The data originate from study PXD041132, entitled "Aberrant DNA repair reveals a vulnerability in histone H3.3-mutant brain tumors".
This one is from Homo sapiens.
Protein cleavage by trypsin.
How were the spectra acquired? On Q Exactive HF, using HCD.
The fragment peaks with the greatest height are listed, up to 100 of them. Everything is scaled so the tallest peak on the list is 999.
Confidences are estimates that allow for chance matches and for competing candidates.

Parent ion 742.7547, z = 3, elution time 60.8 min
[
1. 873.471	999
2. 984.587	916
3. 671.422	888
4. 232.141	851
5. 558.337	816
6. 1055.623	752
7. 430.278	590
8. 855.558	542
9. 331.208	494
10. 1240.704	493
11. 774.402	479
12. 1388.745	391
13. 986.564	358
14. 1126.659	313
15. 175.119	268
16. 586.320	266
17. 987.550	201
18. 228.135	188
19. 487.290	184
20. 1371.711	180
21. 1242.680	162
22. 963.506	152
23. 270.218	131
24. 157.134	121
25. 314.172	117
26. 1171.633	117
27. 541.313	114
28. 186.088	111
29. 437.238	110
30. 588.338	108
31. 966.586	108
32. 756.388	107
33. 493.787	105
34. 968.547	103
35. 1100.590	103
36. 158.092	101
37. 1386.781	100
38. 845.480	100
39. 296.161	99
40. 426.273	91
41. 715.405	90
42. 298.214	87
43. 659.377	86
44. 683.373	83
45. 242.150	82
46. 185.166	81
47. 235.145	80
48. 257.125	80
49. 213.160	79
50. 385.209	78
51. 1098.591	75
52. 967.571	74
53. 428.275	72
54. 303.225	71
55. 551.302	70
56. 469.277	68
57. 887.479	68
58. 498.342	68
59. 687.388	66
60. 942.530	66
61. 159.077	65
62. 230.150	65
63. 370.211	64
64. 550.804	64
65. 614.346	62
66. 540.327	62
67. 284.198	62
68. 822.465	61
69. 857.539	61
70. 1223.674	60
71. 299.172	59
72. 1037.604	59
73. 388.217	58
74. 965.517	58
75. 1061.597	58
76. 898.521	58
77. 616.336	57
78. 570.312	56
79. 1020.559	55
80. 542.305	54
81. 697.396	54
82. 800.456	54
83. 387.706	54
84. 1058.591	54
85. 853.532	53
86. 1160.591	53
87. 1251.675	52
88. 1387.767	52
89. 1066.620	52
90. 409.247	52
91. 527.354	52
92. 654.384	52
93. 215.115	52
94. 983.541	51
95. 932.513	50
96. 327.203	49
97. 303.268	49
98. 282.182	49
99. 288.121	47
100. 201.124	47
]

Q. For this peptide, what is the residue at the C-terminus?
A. That is arginine (R).

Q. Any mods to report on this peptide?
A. Yes. Mods: propionylation on K15.

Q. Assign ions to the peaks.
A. y1-NH3 (158.09), b2 (159.08), y1 (175.12), internal VI-CO (185.17), internal NA (186.09), internal VT (201.12), internal VI (213.16), y2-NH3 (215.12), internal IN (228.14), internal TK (230.15), y2 (232.14), b5-H2O 2+ (235.15), internal LQ (242.15), internal NAA (257.13), internal K[Propionyl]L-CO (270.22), internal TAD (288.12), internal EK[Propionyl]-H2O (296.16), internal K[Propionyl]L (298.21), internal INA (299.17), internal EK[Propionyl] (314.17), internal VIN (327.20), y3 (331.21), b4-H2O (370.21), internal AEK[Propionyl] (385.21), b8 2+ (387.71), b4 (388.22), internal K[Propionyl]LQ (426.27), y7 2+ (428.28), y4 (430.28), b9 2+ (437.24), b5-H2O (469.28), b5 (487.29), b10 2+ (493.79), y5-NH3 (541.31), b11 2+ (550.80), b11 2+ isotope (551.30), y5 (558.34), b12 2+ (586.32), b6 (588.34), b7 (659.38), y6 (671.42), b8-H2O (756.39), b8 (774.40), a9 (845.48), b9 (873.47), y8-H2O (966.59), y8-NH3 (967.57), b10-H2O (968.55), y8 (984.59), b10 (986.56), y9-H2O (1037.60), y9 (1055.62), y20-NH3 2+ (1061.60), b11 (1100.59), y10 (1126.66), b12 (1171.63), y11-NH3 (1223.67), y11 (1240.70), b13 (1242.68), b14 (1371.71)

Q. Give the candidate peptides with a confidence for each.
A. SATKVTADVINAAEK[Propionyl]LQVVGR [90%]

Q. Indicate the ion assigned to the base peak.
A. That's b9 at m/z 873.471, in other words the first 9 residues (SATKVTADV), charge 1+.

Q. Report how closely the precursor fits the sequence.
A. Computed m/z 742.7533, giving +1.9 ppm error.

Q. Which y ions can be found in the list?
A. y1, y2, y3, y4, y5, y6, y7, y8, y9, y10 and y11.

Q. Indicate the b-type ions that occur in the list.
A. b2, b4, b5, b6, b7, b8, b9, b10, b11, b12, b13 and b14.